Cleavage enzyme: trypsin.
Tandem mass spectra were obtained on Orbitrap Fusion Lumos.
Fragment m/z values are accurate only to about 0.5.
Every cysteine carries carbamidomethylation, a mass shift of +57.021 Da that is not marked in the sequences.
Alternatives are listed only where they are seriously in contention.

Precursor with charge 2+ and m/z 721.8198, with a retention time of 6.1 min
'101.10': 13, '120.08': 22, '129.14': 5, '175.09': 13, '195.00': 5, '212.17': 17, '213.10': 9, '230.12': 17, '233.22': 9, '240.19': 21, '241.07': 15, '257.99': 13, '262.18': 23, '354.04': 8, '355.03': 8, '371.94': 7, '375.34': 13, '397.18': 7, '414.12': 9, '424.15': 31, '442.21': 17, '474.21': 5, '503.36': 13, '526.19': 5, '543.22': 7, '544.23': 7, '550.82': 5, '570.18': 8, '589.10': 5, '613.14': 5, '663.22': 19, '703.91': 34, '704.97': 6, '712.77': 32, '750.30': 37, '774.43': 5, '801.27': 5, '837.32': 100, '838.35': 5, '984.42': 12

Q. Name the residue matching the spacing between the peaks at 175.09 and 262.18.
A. Delta = 87.09; match: serine (S) (residue mass 87.03).

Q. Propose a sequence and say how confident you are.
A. QENSFSSCQLSR
Match probability: 0.99

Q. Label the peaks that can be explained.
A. 175.09 is y1, 262.18 is y2, 375.34 is y3, 503.36 is y4, 663.22 is y5, 750.30 is y6, 837.32 is y7, 984.42 is y8, 257.99 is b2, 371.94 is b3, 240.19 is b2-H2O, 354.04 is b3-H2O, 442.21 is b4-NH3, 589.10 is b5-NH3, 101.10 is a1, 230.12 is a2, 712.77 is parent-H2O^2+, 120.08 is immonium F, 838.35 is y7 isotope

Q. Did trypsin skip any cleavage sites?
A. No missed sites.

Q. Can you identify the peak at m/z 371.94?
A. Assignment for m/z 371.94: b3, i.e. the first 3 residues (QEN), charge 1+.